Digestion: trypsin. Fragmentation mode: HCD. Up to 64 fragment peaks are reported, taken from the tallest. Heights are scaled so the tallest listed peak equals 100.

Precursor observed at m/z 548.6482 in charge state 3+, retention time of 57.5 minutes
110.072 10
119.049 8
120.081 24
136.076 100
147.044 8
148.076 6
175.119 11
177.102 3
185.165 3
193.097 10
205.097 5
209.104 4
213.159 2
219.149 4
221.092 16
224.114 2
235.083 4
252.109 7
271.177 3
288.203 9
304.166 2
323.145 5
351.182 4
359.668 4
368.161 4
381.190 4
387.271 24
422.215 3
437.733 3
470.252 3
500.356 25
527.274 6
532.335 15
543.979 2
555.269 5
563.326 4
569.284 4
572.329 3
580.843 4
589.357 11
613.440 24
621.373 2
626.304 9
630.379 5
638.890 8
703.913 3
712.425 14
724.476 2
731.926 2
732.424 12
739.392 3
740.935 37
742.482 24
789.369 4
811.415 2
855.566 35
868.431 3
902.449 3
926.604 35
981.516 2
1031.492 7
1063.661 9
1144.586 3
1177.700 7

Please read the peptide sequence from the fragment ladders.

The precursor at m/z 548.6482, charge 3+, has a neutral mass of 1642.923 Da.

The y series goes from the C-terminus, and its starting value is water plus a proton (19.018):
y1 175.119: +156.101 = R
y2 288.203: +113.084 = L/I
y3 387.271: +99.068 = V
y4 500.356: +113.085 = L/I
y5 613.440: +113.084 = L/I
y6 742.482: +129.042 = E
y7 855.566: +113.084 = L/I
y8 926.604: +71.038 = A
y9 1063.661: +137.057 = H
y10 1177.700: +114.039 = N
Gap between the last y ion and the whole peptide (MH+): 466.23 = a gap of unknown composition

b ions: N-terminus first, starting mass one proton (1.007):
b2 221.092: +220.085 = tentatively G + Y, order unknown
b3 368.161: +147.069 = F
b ion 789.369: +421.208 = a gap of unknown composition
b ion 902.449: +113.080 = L/I
b ion 1031.492: +129.043 = E
b ion 1144.586: +113.094 = L/I

The complement of y 1177.700 lies 99.08 from b 368.161: V

Putting the steps together: (220.085 Da)FVNHALELLVLR. This is not a full sequence. Each L may be isoleucine.

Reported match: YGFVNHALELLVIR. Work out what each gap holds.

Gap 220.085 -> YG (220.085)
Whole peptide: calculated 1642.920 Da, measured 1642.923.

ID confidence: 99%
Marked peaks: Imm-H at 110.072, Imm-F at 120.081, Imm-Y at 136.076, y1 at 175.119, int(GF-28) at 177.102, int(LV-28) at 185.165, a2 at 193.097, int(GF) at 205.097, int(HA) at 209.104, int(LV) at 213.159, b2 at 221.092, int(NH-28) at 224.114, int(NH) at 252.109, y2-17 at 271.177, y2 at 288.203, int(GFV) at 304.166, int(NHA) at 323.145, b6^2 at 359.668, b3 at 368.161, y3 at 387.271, int(VNHA) at 422.215, y4 at 500.356, y9^2 at 532.335, y10-17^2 at 580.843, y10^2 at 589.357, y5 at 613.440, y11-17^2 at 630.379, y11^2 at 638.890, y12-17^2 at 703.913, y12^2 at 712.425, y6-18 at 724.476, y13-18^2 at 731.926, y13-17^2 at 732.424, y13^2 at 740.935, y6 at 742.482, b7 at 789.369, y7 at 855.566, b8 at 902.449, y8 at 926.604, b9 at 1031.492, y9 at 1063.661, b10 at 1144.586, y10 at 1177.700